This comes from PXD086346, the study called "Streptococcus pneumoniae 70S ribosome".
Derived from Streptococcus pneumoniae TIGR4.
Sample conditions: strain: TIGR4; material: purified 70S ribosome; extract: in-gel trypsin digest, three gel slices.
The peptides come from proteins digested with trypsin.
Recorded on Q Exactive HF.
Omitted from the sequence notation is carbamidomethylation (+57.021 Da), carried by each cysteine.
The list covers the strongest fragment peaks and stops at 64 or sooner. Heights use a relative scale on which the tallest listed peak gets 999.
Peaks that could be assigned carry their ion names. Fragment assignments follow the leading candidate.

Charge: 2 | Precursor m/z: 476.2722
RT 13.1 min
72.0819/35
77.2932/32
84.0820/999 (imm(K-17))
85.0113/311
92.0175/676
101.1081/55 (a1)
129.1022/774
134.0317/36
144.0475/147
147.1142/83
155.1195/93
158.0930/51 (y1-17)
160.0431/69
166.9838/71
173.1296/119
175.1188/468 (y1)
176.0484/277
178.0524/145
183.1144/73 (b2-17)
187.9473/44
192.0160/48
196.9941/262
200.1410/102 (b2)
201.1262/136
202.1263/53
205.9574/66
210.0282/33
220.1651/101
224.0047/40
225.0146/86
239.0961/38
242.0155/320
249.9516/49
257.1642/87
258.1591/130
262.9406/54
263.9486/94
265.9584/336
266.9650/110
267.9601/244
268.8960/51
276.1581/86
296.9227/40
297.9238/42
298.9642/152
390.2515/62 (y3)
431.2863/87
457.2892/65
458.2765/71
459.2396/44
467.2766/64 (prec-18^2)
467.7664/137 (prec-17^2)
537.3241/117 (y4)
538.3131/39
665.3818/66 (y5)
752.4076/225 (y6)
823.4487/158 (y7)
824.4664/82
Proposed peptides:
1. KASQFSKR (99%)
PTMs: none; Formula: C41H70N14O12; Monoisotopic mass: 950.5298 Da; Precursor error: +0.1 ppm; Share of listed intensity explained: 30%; Cleavages seen: 6 of 7; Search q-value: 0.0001; Species: Streptococcus pneumoniae; Measured neutral mass: 950.530 Da; Order taken from the database: S6-K7